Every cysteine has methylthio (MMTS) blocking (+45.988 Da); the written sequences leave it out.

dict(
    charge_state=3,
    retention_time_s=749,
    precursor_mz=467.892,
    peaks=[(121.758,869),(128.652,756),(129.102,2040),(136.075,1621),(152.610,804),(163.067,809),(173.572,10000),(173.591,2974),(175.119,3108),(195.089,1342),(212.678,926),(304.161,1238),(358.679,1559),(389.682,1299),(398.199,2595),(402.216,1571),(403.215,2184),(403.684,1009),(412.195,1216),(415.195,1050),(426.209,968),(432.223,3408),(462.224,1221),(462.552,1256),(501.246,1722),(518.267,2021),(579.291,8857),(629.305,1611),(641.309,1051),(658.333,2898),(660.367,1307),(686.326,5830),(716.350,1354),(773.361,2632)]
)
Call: REASGQGHFQER, 99%
Molecular formula: C57H88N22O20 | Explained intensity: 55% | Backbone bonds with an ion: 7 of 11 | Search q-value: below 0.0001 | Organism: Mus musculus | Stretches of unproven order: R1-G5
Peak identities: 175.12: y1; 195.09: internal-GH; 304.16: y2; 358.68: y5^2; 403.68: b8-NH3^2; 412.20: b8^2; 415.20: y3-NH3; 426.21: b4-H2O; 432.22: y3; 462.22: precursor-NH3^3; 501.25: b5; 579.29: y4; 629.31: b6; 658.33: a7; 686.33: b7; 716.35: y5; 773.36: y6

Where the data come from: The origin of the sample is Mus musculus. Digestion of the proteins employed trypsin. Instrument and fragmentation method: Orbitrap Fusion ETD, HCD.